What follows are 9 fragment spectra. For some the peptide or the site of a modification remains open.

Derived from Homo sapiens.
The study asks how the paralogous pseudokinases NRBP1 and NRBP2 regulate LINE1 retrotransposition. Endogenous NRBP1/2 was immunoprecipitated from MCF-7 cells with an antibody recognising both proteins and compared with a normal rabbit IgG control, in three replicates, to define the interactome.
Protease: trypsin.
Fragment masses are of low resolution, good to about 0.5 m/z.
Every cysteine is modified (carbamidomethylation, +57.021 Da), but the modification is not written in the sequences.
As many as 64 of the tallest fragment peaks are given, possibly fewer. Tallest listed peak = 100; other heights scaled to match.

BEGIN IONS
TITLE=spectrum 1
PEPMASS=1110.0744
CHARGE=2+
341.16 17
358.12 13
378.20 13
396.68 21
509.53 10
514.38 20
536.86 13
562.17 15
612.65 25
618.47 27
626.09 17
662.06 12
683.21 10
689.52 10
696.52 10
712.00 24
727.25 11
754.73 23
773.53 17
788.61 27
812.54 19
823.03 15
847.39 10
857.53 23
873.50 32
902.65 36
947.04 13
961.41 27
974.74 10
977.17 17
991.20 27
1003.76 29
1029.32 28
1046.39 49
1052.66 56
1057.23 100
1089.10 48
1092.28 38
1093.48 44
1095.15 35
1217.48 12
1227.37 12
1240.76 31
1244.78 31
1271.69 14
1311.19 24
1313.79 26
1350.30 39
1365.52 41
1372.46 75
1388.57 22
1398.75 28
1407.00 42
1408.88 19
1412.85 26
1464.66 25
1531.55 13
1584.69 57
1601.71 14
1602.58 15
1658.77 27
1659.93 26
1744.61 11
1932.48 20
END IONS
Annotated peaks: 618.47 -> y6, 689.52 -> y7 +A, 788.61 -> y8 +V, 1244.78 -> y12, 1464.66 -> y14 +GY, 812.54 -> b7, 1217.48 -> b10 +YQN, 1601.71 -> b14, 1658.77 -> b15 +G, 902.65 -> y17-H2O^2, 1602.58 -> b14 iso1, 1659.93 -> b15 iso1
Proposed peptides:
  [+26.0157]-ELEDLEGYQNTIVAGSLITK	0.40
Neutral mass: 2218.134 Da

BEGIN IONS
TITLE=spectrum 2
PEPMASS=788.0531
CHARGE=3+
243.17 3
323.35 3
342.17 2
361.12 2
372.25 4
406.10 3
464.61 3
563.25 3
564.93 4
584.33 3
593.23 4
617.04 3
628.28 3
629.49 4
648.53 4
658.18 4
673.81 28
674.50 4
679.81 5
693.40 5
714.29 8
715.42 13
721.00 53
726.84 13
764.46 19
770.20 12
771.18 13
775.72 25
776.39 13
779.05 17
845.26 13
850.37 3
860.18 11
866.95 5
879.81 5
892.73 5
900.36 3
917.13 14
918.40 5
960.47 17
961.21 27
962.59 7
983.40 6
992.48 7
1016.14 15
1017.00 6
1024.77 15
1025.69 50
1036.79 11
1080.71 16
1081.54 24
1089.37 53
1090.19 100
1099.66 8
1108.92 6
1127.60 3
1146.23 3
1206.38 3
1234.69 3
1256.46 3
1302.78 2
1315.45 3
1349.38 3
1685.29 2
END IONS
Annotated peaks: 629.49 -> y4, 1127.60 -> y8, 860.18 -> y13^2, 917.13 -> y14^2 +N, 960.47 -> y15^2 +S, 1024.77 -> y16^2 +E, 1089.37 -> y17^2 +E, 726.84 -> y17^3, 1146.23 -> y18^2 +L, 764.46 -> y18^3, 962.59 -> b16^2, 648.53 -> y10-H2O^2, 770.20 -> y12-NH3^2, 1016.14 -> y16-H2O^2, 1080.71 -> y17-H2O^2, 721.00 -> y17-H2O^3, 918.40 -> b8-H2O, 1099.66 -> b18-H2O^2, 673.81 -> b12-NH3^2 or b12-H2O^2
Proposed peptides:
  ALEESNYELEGKIKEW[+3.9949]YEK	0.90
Formula: C106H160N24O37; Backbone bonds with an ion: 9 of 18; Protein: Keratin, type I cytoskeletal 10 (KRT10, P13645); Residues: 166-184; Protein's organism: Homo sapiens; Neutral mass: 2361.137 Da

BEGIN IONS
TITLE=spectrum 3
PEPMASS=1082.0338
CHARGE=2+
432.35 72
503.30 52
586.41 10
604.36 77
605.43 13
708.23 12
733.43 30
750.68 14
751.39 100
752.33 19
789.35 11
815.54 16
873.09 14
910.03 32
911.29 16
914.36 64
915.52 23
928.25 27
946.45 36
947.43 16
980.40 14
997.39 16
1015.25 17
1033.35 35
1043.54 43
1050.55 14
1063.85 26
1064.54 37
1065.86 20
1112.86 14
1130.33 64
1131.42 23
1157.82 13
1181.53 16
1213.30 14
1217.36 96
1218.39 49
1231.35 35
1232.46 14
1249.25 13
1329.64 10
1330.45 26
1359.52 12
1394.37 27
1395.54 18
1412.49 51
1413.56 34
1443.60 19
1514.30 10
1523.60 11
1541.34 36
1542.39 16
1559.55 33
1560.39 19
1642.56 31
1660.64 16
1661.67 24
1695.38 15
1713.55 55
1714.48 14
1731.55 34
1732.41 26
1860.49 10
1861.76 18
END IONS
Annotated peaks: 432.35 -> y3 +EQR, 503.30 -> y4 +A, 604.36 -> y5 +T, 751.39 -> y6 +F, 914.36 -> y7 +Y, 1043.54 -> y8 +E, 1130.33 -> y9 +S, 1217.36 -> y10 +S, 1330.45 -> y11 +I, 1443.60 -> y12 +L, 1861.76 -> y15 +VW[+3.9949]E, 946.45 -> b8, 1033.35 -> b9 +S, 1412.49 -> b12 +SEY, 1559.55 -> b13 +F, 1660.64 -> b14 +T, 1731.55 -> b15 +A, 733.43 -> y6-H2O, 873.09 -> y14-H2O^2, 815.54 -> b7-H2O, 605.43 -> y5 iso1, 752.33 -> y6 iso1, 915.52 -> y7 iso1, 947.43 -> b8 iso1, 1131.42 -> y9 iso1, 1218.39 -> y10 iso1, 1413.56 -> b12 iso1, 1560.39 -> b13 iso1, 1732.41 -> b15 iso1
Proposed peptides:
  TVTVW[+3.9949]ELISSEYFTAEQR	0.80
Neutral mass: 2162.053 Da

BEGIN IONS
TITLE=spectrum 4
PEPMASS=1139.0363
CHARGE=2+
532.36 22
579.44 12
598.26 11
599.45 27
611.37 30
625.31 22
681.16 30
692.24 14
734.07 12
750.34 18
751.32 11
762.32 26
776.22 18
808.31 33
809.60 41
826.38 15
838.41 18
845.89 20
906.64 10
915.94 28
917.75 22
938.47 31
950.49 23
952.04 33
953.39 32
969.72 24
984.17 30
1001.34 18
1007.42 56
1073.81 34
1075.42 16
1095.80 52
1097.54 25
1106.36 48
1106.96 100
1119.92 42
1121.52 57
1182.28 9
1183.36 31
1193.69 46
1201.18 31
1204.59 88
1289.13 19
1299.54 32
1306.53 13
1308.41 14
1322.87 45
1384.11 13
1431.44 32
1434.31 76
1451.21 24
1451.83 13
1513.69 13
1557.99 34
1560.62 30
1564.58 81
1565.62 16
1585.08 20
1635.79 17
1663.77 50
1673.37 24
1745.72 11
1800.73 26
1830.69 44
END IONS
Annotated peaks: 838.41 -> y7, 1095.80 -> y9 +E[+14.0157]N, 1322.87 -> y11 +NI, 1451.83 -> y12 +E, 1564.58 -> y13 +I, 1635.79 -> y14 +A, 826.38 -> b8, 1800.73 -> b16, 625.31 -> b6-NH3, 808.31 -> b8-H2O, 938.47 -> b9-NH3, 1565.62 -> y13 iso1
Proposed peptides:
  NNNIDAAIENIE[+14.0157]NM[+15.9949]LTSENK	0.40
Neutral mass: 2276.058 Da

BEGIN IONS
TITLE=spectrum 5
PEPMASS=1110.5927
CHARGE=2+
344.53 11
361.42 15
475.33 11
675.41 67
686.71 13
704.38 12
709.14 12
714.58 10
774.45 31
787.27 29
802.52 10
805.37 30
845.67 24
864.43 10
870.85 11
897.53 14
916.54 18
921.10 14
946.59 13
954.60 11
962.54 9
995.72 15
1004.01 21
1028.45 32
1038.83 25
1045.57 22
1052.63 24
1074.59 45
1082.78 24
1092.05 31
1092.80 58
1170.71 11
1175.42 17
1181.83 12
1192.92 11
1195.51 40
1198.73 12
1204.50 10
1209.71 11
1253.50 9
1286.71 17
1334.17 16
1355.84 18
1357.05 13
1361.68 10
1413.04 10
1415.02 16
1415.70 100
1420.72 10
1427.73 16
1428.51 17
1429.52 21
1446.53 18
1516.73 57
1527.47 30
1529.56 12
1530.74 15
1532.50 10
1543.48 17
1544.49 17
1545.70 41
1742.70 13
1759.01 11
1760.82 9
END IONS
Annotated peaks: 675.41 -> y7, 774.45 -> y8 +V, 916.54 -> y10 +AA, 1045.57 -> y11 +E, 1415.70 -> y15, 1516.73 -> y16 +T, 475.33 -> b4, 704.38 -> b6 +TQ, 805.37 -> b7 +T, 1545.70 -> b15, 1760.82 -> b18 +GGT, 921.10 -> y19-H2O^2, 787.27 -> b7-H2O
Proposed peptides:
  AFE[+14.0157]LTQTPSSVEAAVGGTVTIK	0.85
Formula: C98H162N24O34; Backbone bonds with an ion: 8 of 21; Neutral mass: 2219.171 Da

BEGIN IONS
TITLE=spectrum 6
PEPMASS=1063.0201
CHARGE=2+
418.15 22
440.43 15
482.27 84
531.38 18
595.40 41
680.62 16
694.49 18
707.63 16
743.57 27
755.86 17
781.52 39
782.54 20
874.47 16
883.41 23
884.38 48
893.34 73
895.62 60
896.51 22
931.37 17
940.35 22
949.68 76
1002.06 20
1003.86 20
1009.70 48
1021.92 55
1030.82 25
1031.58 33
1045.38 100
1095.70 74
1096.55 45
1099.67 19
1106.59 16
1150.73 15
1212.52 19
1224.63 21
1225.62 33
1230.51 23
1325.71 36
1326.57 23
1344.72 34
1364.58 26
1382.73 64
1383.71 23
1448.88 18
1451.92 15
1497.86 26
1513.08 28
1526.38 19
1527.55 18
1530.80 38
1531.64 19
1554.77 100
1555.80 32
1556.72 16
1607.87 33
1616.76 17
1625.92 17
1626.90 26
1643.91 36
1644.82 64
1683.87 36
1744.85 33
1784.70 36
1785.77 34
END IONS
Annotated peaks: 482.27 -> y4, 595.40 -> y5 +I, 694.49 -> y6 +V, 781.52 -> y7 +S, 895.62 -> y8 +N, 1095.70 -> y10 +SL, 1224.63 -> y11 +E, 1325.71 -> y12 +T, 1382.73 -> y13 +G, 1497.86 -> y14 +N[+0.9840], 1554.77 -> y15 +G, 1683.87 -> y16 +E, 1784.70 -> y17 +T, 949.68 -> y18^2 +I, 743.57 -> b7, 1230.51 -> b12, 1344.72 -> b13 +N, 1530.80 -> b15 +SV, 1643.91 -> b16 +I, 1744.85 -> b17 +T, 883.41 -> b9-H2O, 1625.92 -> b16-H2O, 1626.90 -> b16-NH3, 896.51 -> y8 iso1, 1096.55 -> y10 iso1, 1326.57 -> y12 iso1, 1383.71 -> y13 iso1, 1531.64 -> b15 iso1, 1555.80 -> y15 iso1, 1785.77 -> y17 iso1
Proposed peptides:
  NIITEGN[+0.9840]GTESLNSVITSM[+15.9949]K	0.95
Formula: C87H149N23O36S; Backbone bonds with an ion: 15 of 19; Protein: Remodeling and spacing factor 1 (RSF1, Q96T23); Residues: 479-498; Protein's organism: Homo sapiens; Neutral mass: 2124.026 Da

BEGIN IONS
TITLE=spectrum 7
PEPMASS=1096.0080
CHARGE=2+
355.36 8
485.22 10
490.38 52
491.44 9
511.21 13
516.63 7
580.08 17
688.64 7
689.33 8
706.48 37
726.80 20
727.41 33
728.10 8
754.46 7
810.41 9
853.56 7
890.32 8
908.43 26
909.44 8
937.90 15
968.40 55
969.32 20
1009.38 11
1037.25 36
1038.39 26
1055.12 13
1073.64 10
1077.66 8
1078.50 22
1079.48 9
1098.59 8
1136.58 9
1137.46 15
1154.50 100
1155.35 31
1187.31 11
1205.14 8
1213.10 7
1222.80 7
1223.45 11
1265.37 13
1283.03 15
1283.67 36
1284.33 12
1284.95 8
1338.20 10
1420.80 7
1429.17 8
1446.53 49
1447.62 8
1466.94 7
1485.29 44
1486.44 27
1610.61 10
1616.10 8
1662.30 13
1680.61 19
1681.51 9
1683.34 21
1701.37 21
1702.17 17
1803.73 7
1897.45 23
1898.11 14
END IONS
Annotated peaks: 490.38 -> y4, 706.48 -> y6 +SE, 853.56 -> y7 +F, 968.40 -> y8 +D, 1154.50 -> y10 +GE, 1283.67 -> y11 +E, 1446.53 -> y12 +Y, 1680.61 -> y14 +SF, 511.21 -> b4, 908.43 -> b7 +SFY, 1037.25 -> b8 +E, 1223.45 -> b10 +GE, 689.33 -> y6-NH3, 1136.58 -> y10-H2O, 1137.46 -> y10-NH3, 580.08 -> b5-H2O, 727.41 -> b6-H2O, 890.32 -> b7-H2O, 1009.38 -> a8, 491.44 -> y4 iso1, 909.44 -> b7 iso1, 969.32 -> y8 iso1, 1038.39 -> b8 iso1, 1155.35 -> y10 iso1, 1447.62 -> y12 iso1, 1681.51 -> y14 iso1
Proposed peptides:
  [+26.0157]-IEIESFYEGEDFSETLTR	0.35
Neutral mass: 2190.001 Da

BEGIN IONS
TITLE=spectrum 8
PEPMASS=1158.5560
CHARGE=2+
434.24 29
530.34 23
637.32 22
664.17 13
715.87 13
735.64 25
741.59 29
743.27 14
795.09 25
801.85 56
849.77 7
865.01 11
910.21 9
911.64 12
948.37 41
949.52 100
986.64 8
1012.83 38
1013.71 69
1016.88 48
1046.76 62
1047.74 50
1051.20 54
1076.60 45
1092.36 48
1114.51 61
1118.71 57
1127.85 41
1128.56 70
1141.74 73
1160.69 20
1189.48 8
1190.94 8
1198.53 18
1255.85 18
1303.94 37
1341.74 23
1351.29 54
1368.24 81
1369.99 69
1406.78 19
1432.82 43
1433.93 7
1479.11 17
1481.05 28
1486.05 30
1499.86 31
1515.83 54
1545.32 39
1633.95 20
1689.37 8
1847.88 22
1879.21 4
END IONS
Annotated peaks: 948.37 -> y7, 1118.71 -> y9 +GI, 1189.48 -> y10 +A, 1303.94 -> y11 +N, 1432.82 -> y12 +E, 1013.71 -> b10, 1127.85 -> b11 +N, 1198.53 -> b12 +A, 1255.85 -> b13 +G, 1515.83 -> b15 +IF, 1879.21 -> b18 +YEA, 1433.93 -> y12 iso1
Proposed peptides:
  N[+0.9840]GPSLTEALENAGIFYEAQYK	0.55
Neutral mass: 2315.097 Da

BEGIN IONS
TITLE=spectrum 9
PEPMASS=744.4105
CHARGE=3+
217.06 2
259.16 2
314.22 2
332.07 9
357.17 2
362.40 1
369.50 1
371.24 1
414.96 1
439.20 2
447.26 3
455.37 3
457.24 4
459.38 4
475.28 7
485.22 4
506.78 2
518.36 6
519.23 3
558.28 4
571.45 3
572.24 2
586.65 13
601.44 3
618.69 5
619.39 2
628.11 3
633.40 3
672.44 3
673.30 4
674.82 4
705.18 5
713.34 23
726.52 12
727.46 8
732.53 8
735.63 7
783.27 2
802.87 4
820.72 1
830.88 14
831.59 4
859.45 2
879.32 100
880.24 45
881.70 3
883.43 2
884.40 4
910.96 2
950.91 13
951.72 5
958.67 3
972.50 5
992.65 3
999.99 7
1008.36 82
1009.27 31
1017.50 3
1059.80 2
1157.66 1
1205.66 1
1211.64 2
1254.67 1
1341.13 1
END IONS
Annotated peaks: 713.34 -> y6, 618.69 -> y11^2, 674.82 -> y12^2 +L, 830.88 -> y15^2 +PLT, 879.32 -> y16^2 +P, 586.65 -> y16^3, 950.91 -> y17^2 +E[+14.0157], 1008.36 -> y18^2 +D, 332.07 -> b3 +SED, 475.28 -> b4 +E[+14.0157], 883.43 -> b8, 485.22 -> y4-H2O, 992.65 -> y9-H2O
Proposed peptides:
  SEDE[+14.0157]PPLTLPKPSLIPQEVK	0.40
Neutral mass: 2230.210 Da